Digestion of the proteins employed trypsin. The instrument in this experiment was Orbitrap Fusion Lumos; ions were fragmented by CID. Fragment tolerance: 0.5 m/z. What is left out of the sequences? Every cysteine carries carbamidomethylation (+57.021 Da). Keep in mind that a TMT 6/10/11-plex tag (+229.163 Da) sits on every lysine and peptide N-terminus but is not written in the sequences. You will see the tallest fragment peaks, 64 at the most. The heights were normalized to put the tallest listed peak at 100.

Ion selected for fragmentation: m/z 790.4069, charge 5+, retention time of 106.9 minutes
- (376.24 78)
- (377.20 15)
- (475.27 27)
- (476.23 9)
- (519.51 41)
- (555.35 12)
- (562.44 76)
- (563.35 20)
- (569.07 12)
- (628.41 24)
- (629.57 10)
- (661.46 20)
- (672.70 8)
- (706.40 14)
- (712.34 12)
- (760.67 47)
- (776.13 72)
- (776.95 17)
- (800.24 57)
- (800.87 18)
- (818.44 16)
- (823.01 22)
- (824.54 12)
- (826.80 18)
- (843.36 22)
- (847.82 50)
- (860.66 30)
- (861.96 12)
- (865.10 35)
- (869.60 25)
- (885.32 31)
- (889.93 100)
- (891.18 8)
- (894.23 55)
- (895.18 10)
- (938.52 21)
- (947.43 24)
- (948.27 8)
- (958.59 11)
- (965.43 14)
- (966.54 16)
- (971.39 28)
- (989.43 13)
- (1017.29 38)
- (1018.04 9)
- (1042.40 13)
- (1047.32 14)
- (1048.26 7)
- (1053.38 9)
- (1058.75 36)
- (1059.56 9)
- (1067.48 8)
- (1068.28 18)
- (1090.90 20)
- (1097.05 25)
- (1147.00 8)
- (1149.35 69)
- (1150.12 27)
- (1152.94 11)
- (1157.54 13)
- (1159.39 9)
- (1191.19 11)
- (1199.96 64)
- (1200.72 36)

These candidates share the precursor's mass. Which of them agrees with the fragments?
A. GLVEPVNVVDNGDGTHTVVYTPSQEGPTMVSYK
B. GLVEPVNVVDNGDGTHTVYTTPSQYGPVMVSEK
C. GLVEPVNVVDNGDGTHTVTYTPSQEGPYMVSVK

GLVEPVNVVDNGDGTHTVTYTPSQEGPYMVSVK, listed as C. Count the b and y ions that match: 12 for A, 15 for B and 20 for C.

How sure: 0.99
Fragment annotation:
y1	376.24
y1 M+1	377.20
y2	475.27
y2 M+1	476.23
y8^2	555.35
y3	562.44
y3 M+1	563.35
b4	628.41
b4 M+1	629.57
y4	661.46
y12^2	776.13
b6	824.54
y22^3	861.96
b7 or y6-NH3	938.52
y15^2 or b17-H2O^2	958.59
y25^3	971.39
b18^2	1017.29
y27^3	1042.40
y17^2	1058.75
b19^2	1067.48
b20^2	1149.35
b21^2	1199.96